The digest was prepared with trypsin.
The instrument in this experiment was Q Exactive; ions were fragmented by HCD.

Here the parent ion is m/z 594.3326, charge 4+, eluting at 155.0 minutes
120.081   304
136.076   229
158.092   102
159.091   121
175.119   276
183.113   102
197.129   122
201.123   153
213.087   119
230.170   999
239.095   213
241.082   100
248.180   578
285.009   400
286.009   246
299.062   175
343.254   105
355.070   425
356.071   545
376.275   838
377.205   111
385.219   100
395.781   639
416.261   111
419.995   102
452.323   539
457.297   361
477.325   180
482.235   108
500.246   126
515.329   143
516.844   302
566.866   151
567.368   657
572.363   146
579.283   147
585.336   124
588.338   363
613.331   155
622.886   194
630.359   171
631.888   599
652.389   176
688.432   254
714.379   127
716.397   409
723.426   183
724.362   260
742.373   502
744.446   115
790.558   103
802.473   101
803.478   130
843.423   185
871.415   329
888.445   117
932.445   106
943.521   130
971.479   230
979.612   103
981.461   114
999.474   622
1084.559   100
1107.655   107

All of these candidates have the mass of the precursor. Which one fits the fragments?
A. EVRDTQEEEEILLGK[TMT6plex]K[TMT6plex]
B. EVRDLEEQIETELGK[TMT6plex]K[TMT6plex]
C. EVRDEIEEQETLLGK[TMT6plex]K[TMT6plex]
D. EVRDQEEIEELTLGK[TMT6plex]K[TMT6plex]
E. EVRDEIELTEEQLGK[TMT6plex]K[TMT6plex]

B, i.e. EVRDLEEQIETELGK[TMT6plex]K[TMT6plex].

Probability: 90%
Peak assignments: {"a2": 201.123, "whole tag": 230.170, "y1": 376.275, "b3": 385.219, "y3^2+": 395.781, "y4^2+": 452.323, "b4-H2O": 482.235, "b4": 500.246, "y5^2+": 516.844, "y6^2+": 567.368, "a5": 585.336, "b5": 613.331, "y7-H2O^2+": 622.886, "y7^2+": 631.888, "y8^2+": 688.432, "a6": 714.379, "b6-H2O": 724.362, "b6": 742.373, "y3": 790.558, "a7": 843.423, "b7": 871.415, "a8": 971.479, "b8-H2O": 981.461, "b8": 999.474}